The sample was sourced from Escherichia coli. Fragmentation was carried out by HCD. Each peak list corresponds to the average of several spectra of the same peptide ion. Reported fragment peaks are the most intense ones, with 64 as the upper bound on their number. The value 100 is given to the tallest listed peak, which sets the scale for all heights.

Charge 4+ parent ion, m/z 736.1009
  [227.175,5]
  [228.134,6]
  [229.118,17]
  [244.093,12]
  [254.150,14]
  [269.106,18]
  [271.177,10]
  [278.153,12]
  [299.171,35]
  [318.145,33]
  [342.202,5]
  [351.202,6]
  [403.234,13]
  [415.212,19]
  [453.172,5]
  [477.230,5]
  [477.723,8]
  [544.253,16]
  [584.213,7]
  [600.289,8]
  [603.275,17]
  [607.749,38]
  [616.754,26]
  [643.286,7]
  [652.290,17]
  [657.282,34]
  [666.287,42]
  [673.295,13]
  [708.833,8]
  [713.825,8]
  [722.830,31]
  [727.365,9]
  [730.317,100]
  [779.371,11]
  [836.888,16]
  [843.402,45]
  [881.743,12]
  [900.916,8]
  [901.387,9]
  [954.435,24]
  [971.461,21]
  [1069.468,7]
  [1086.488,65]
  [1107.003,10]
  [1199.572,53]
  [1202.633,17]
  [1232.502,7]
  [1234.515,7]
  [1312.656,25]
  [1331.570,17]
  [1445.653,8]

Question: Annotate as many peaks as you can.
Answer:
mz,ion
227.18,IL internal
228.13,NL internal
229.12,LD internal
244.09,DQ internal
269.11,HM internal
271.18,a3
278.15,y2
299.17,b3
318.15,PGY internal
342.20,ILD internal
415.21,y3
453.17,GEEH internal
477.23,y8-H2O 2+
477.72,y8-NH3 2+
544.25,y4
600.29,y10 2+
603.28,PGYLGN(deam) internal
643.29,b12 2+
673.30,y5
730.32,y6
843.40,y7
881.74,y24 3+
954.44,y8-NH3
971.46,y8
1069.47,y9-NH3
1086.49,y9
1107.00,y20 2+
1199.57,y10
1312.66,y11

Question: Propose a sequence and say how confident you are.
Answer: ANLPGYLGN(deam)C(cam)HSSGTVILDQLGEEHMK, 0.98

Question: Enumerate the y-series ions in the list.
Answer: y2, y3, y4, y5, y6, y7, y8, y9, y10, y11, y20 and y24.

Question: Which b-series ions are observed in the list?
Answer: b3 and b12.

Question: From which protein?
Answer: Phosphopentomutase (deoB, P0A6K6), residues 136 to 162.